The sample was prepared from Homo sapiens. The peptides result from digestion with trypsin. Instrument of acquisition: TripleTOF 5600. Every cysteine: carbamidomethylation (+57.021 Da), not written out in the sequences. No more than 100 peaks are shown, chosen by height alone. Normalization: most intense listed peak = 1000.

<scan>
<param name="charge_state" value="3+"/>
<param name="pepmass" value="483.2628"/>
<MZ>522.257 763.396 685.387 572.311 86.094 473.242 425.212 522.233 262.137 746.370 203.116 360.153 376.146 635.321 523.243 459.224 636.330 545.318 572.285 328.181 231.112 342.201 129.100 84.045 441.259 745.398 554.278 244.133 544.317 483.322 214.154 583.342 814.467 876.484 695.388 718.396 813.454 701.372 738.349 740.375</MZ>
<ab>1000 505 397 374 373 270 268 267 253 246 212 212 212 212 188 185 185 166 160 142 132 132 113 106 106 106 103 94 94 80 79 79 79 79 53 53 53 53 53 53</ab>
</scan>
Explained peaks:
y2 +DK 262.137
y4 +PY 522.257
y6 +QI 763.396
y7 +L 876.484
b2 +VM 231.112
b4 +LD 459.224
b5 +L 572.311
b6 +L 685.387
b7 +Q 813.454
y1-H2O 129.100
y2-H2O 244.133
y6-H2O 745.398
y6-NH3 746.370
a5 544.317
int. LDL 342.201
int. PYD 376.146
int. MLDL 473.242
Q-NH3 immonium 84.045
L/I immonium 86.094
Putative IDs:
* VMLDLLQIPYDK (confidence 99%)
PTMs: none
Precursor mass error: -8.7 ppm
Matched intensity: 63%
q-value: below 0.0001
Source protein: Inositol 1,4,5-trisphosphate-gated calcium channel ITPR3 (ITPR3, Q14573)
Position in protein: 1205-1216
Species: Homo sapiens
Order taken from the database: V1-M2, L3-D4, P9-Y10, D11-K12